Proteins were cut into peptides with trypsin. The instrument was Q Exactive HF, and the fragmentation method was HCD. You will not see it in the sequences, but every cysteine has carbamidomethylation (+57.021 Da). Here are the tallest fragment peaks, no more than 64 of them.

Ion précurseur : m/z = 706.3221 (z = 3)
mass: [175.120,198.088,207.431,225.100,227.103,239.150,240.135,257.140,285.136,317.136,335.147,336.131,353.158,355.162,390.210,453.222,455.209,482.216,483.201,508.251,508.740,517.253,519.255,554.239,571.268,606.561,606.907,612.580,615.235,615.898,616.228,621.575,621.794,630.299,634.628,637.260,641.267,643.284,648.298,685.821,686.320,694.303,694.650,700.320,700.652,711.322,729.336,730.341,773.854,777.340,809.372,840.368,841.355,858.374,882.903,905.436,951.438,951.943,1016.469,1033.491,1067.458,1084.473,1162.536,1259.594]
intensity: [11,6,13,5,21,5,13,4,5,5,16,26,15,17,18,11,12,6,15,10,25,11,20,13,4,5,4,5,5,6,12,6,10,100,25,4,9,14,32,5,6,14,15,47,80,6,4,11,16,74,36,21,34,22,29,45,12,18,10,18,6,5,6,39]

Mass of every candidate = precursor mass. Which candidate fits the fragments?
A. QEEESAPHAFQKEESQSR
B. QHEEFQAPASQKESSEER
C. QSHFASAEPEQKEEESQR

C, peptide QSHFASAEPEQKEEESQR. Number of matched b and y ions: 2 for A, 2 for B and 22 for C.

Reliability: almost certain, 99%
Marked peaks:
175.12 → y1
198.09 → b2-H2O
225.10 → SH internal
227.10 → EP internal
257.14 → HF-CO internal
285.14 → HF internal
335.15 → b3-H2O
336.13 → b3-NH3
353.16 → b3
355.16 → PEQ internal
390.21 → y3
453.22 → y7++
482.22 → b4-H2O
483.20 → b4-NH3
508.25 → y8-H2O++
508.74 → y8-NH3++
517.25 → y8++
519.26 → y4
554.24 → b5-NH3
571.27 → b5
630.30 → y10++
634.63 → y16+++
641.27 → b6-NH3
648.30 → y5
685.82 → y11-H2O++
686.32 → y11-H2O++ iso1
700.32 → precursor-H2O+++
700.65 → precursor-NH3+++
711.32 → b7-H2O
729.34 → b7
730.34 → y12++
773.85 → y13++
777.34 → y6
809.37 → y14++
840.37 → b8-H2O
841.36 → b8-NH3
858.37 → b8
882.90 → y15++
905.44 → y7
951.44 → y16++
951.94 → y16++ iso1
1016.47 → y8-NH3
1033.49 → y8
1067.46 → b10-NH3
1084.47 → b10
1162.54 → y9
1259.59 → y10